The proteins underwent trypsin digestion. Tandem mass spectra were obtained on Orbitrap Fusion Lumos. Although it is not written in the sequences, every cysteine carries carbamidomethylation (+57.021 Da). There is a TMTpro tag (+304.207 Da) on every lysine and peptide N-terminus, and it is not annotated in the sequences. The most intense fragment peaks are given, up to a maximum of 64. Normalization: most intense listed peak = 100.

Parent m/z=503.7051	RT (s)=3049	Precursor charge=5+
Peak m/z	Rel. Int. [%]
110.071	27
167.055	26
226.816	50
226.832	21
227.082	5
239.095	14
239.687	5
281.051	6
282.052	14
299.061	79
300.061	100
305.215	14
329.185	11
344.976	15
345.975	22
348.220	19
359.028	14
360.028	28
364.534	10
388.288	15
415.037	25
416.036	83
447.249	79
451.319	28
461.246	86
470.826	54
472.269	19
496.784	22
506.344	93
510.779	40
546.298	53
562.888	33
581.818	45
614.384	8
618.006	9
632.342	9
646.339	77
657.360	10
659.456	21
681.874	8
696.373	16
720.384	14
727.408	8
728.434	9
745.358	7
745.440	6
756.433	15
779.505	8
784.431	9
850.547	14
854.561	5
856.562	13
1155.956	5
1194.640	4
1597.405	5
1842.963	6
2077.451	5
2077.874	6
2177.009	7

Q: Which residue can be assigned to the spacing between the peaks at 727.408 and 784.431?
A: The distance between the peaks is 57.023, which fits the residue mass of glycine (G), 57.021.

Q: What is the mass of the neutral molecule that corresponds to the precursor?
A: 2513.489 Da, calculated as (m/z − 1.00728) × 5.

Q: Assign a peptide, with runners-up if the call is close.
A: GVHEGHVAAEVIAGKK
Estimated confidence: 99%
Not ruled out: none

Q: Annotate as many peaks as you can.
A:
506.34  y4(2+)
461.25  b6(2+)
646.34  b10(2+)
470.83  y3(2+)
546.30  b8(2+)
581.82  b9(2+)
510.78  b7(2+)
562.89  y5(2+)
451.32  y1
110.07  Imm-H
756.43  a5
305.22  whole tag
364.53  b8(3+)
784.43  b5
727.41  b4

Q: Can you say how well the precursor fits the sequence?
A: The expected m/z is 503.7053, making the error -0.3 ppm.

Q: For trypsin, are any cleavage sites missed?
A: Yes; the enzyme missed 1, after K15.

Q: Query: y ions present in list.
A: y1, y3, y4 and y5.